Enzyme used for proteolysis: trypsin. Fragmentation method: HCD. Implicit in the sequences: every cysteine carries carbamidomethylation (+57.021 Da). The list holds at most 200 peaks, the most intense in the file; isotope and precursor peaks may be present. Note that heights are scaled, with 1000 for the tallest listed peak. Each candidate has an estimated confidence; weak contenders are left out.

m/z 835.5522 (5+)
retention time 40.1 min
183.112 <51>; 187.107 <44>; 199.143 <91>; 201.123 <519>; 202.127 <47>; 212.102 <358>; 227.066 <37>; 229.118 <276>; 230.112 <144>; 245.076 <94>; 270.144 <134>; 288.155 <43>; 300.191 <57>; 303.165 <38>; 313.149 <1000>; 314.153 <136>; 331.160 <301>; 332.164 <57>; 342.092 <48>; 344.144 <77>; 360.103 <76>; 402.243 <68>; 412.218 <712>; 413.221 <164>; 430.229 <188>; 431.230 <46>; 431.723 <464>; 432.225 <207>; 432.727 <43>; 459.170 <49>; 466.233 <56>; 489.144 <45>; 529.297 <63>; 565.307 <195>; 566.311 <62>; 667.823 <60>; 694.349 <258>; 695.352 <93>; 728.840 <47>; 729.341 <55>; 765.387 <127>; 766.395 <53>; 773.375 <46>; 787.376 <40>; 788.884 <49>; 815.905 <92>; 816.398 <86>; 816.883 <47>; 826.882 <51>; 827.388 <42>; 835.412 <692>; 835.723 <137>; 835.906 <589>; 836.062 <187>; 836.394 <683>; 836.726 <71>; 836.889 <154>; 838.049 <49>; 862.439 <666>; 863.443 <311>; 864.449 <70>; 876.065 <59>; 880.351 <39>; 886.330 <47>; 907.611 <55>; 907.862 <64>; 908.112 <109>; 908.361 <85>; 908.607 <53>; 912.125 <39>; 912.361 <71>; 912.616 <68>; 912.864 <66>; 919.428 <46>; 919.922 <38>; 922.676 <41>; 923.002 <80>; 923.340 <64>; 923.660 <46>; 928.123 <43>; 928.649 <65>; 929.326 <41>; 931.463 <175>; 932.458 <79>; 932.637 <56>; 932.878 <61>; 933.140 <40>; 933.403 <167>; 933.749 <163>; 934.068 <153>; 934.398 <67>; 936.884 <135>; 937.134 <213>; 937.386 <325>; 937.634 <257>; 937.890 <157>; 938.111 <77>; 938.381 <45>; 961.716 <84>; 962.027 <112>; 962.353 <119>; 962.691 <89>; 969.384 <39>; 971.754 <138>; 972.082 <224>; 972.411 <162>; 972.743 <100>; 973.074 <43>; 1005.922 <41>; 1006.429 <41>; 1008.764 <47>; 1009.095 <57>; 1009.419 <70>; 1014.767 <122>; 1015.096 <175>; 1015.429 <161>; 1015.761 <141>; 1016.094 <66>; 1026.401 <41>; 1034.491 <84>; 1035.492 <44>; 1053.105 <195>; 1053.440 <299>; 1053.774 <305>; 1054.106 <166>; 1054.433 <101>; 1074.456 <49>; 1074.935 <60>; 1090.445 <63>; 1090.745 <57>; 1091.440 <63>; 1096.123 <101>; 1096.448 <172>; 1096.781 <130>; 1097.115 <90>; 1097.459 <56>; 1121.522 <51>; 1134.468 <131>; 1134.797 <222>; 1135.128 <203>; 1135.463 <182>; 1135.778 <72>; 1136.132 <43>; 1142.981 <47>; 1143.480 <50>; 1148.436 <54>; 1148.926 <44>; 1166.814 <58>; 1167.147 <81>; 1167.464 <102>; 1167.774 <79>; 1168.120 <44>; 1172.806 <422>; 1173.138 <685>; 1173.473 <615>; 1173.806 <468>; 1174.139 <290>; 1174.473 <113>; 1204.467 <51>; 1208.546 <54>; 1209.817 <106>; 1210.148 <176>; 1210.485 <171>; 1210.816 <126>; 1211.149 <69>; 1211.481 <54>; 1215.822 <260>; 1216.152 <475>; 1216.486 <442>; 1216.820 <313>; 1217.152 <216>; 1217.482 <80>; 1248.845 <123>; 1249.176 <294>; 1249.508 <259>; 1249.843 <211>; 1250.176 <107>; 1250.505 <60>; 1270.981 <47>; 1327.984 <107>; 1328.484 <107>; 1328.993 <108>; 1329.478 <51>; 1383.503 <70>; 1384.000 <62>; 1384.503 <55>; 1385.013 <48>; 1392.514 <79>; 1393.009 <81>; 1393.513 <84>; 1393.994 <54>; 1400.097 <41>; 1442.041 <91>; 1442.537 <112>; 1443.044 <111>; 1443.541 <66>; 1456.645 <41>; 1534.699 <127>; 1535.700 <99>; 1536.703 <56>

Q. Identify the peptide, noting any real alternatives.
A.
- (carb)-SVTVVEDDEDEDGDDLLHHHHGSHCSSSGDPAEYNLR (prob. 99%)

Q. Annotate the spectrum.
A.
- y3, 402.243
- y4, 565.307
- y5, 694.349
- y6, 765.387
- y7, 862.439
- y7^2, 431.723
- y9, 1034.491
- y10, 1121.522
- y11, 1208.546
- y17^2, 937.386
- y18^2, 1005.922
- y19^2, 1074.456
- y20^2, 1142.981
- y23^3, 876.065
- y25^3, 933.403
- y26^3, 971.754
- y27^3, 1014.767
- y28^3, 1053.105
- y29^3, 1096.123
- y30^3, 1134.468
- y31^3, 1172.806
- y32^3, 1215.822
- y33^3, 1248.845
- b2, 230.112
- b3, 331.160
- b4, 430.229
- b5, 529.297
- b7, 773.375
- b2-H2O, 212.102
- b3-H2O, 313.149
- b4-H2O, 412.218
- a3, 303.165
- VT-H2O internal, 183.112
- VV internal, 199.143
- VT internal, 201.123
- ED-H2O internal, 227.066
- VE internal, 229.118
- ED internal, 245.076
- VTV internal, 300.191
- EDD-H2O internal, 342.092
- VED internal, 344.144
- EDD internal, 360.103
- VEDD internal, 459.170
- EDDE internal, 489.144
- VT internal M+1, 202.127
- b3-H2O M+1, 314.153
- b3 M+1, 332.164
- b4-H2O M+1, 413.221
- b4 M+1, 431.230
- y7^2 M+1, 432.225
- y7^2 M+2, 432.727
- y4 M+1, 566.311
- y5 M+1, 695.352
- y6 M+1, 766.395
- y7 M+1, 863.443
- y7 M+2, 864.449
- y17^2 M+1, 937.890
- y26^3 M+1, 972.082
- y26^3 M+2, 972.411
- y26^3 M+3, 972.743
- y18^2 M+1, 1006.429
- y27^3 M+1, 1015.096
- y27^3 M+2, 1015.429
- y27^3 M+3, 1015.761
- y9 M+1, 1035.492
- y28^3 M+1, 1053.440
- y28^3 M+2, 1053.774
- y28^3 M+3, 1054.106
- y29^3 M+1, 1096.448
- y29^3 M+2, 1096.781
- y29^3 M+3, 1097.115
- y30^3 M+1, 1134.797
- y30^3 M+2, 1135.128
- y30^3 M+3, 1135.463
- y20^2 M+1, 1143.480
- y31^3 M+1, 1173.138
- y31^3 M+2, 1173.473
- y31^3 M+3, 1173.806
- y32^3 M+1, 1216.152
- y32^3 M+2, 1216.486
- y32^3 M+3, 1216.820
- y33^3 M+1, 1249.176
- y33^3 M+2, 1249.508
- y33^3 M+3, 1249.843

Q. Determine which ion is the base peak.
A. The peak at m/z 313.149 is the ion b3-H2O, which here means the first 3 residues (SVT), charge 1+ after loss of water.

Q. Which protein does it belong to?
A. Prelamin-A/C (LMNA, P02545), residues 546 to 582.

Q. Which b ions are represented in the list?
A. b2, b3, b4, b5 and b7.